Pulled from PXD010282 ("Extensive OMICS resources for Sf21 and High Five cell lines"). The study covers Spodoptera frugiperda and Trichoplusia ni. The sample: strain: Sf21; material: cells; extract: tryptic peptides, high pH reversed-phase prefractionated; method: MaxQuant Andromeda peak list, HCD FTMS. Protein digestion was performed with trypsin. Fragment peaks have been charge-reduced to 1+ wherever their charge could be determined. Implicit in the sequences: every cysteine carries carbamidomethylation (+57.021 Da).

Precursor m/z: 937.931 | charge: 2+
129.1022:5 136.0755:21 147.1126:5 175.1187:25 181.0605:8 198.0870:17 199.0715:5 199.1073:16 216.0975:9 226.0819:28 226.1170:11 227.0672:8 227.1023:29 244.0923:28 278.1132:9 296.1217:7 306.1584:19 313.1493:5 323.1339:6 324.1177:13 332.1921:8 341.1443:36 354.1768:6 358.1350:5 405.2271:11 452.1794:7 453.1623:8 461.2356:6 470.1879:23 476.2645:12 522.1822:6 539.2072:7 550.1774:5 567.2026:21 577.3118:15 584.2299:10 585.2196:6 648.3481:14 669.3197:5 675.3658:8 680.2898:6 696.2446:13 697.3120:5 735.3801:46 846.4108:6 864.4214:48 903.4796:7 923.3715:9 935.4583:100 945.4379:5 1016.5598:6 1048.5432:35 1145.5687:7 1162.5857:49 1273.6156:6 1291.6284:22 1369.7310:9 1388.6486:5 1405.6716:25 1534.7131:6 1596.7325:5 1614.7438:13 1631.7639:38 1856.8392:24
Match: QDPENENLAESATAVMR
Probability: 99%
Modified residues: none
Formula: C75H123N23O31S
Calculated mass: 1873.8476 Da
Share of listed intensity explained: 79%
Bond coverage: 15 of 16
Measured neutral mass: 1873.847 Da
Order not fixed by the main ion series: Q1-D2
Explained peaks: 175.1187 -> y1 | 306.1584 -> y2 | 405.2271 -> y3 | 476.2645 -> y4 | 577.3118 -> y5 | 648.3481 -> y6 | 735.3801 -> y7 | 864.4214 -> y8 | 935.4583 -> y9 | 1048.5432 -> y10 | 1162.5857 -> y11 | 1291.6284 -> y12 | 1405.6716 -> y13 | 1534.7131 -> y14 | 1631.7639 -> y15 | 244.0923 -> b2 | 341.1443 -> b3 | 470.1879 -> b4 | 584.2299 -> b5 | 846.4108 -> y8-18 | 1145.5687 -> y11-17 | 1273.6156 -> y12-18 | 1388.6486 -> y13-17 | 1614.7438 -> y15-17 | 226.0819 -> b2-18 | 227.0672 -> b2-17 | 323.1339 -> b3-18 | 324.1177 -> b3-17 | 452.1794 -> b4-18 | 453.1623 -> b4-17 | 567.2026 -> b5-17 | 696.2446 -> b6-17 | 923.3715 -> b8-17 | 216.0975 -> a2 | 313.1493 -> a3 | 199.1073 -> PE-28 internal | 227.1023 -> PE internal | 358.1350 -> NEN internal | 697.3120 -> PENENL internal